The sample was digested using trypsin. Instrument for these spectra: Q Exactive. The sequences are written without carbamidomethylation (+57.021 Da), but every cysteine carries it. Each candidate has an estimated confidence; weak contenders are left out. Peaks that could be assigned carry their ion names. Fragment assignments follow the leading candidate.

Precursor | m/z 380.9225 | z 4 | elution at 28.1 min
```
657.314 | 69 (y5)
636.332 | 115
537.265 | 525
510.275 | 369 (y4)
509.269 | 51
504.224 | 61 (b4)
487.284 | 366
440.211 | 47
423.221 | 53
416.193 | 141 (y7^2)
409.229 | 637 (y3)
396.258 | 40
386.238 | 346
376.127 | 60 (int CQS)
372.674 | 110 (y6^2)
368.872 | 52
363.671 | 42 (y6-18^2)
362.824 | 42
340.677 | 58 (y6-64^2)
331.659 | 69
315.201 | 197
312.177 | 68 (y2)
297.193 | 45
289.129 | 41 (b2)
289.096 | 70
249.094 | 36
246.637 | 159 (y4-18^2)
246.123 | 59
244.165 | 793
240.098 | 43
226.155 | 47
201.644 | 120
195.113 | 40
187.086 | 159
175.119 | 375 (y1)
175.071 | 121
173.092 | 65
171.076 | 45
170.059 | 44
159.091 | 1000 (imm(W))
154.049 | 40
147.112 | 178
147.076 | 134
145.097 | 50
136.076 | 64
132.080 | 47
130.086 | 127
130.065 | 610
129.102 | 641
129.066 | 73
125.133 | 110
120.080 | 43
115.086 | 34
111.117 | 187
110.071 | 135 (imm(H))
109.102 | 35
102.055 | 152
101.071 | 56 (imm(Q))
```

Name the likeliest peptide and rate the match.
  KCQSWSSM[Oxidation]TPHR 0.99

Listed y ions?
y1, y2, y3, y4, y5, y6 and y7.

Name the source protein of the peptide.
Plasminogen (PLG, P00747, Homo sapiens), residues 397 to 408.

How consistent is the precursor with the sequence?
With a calculated m/z of 380.9238, the error comes to -3.4 ppm.

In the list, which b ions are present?
b2 and b4.